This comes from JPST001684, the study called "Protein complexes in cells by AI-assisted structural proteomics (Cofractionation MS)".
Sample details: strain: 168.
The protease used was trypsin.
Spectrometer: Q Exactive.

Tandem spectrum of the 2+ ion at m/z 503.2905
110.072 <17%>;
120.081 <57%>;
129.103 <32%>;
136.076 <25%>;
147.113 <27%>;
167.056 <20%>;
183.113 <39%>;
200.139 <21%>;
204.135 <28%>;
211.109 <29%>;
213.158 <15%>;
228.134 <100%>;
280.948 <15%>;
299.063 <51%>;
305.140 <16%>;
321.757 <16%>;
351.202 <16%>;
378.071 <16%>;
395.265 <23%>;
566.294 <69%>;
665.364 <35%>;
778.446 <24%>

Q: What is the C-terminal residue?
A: K = lysine.

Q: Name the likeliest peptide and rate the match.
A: LNLVTNFGK
Confidence: 99%

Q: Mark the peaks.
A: 147.11 [y1]; 204.14 [y2]; 351.20 [y3]; 566.29 [y5]; 665.36 [y6]; 778.45 [y7]; 228.13 [b2]; 129.10 [y1-H2O]; 211.11 [b2-NH3]; 200.14 [a2]; 213.16 [internal-LV]; 120.08 [imm(F)]

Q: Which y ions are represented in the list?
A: y1, y2, y3, y5, y6 and y7.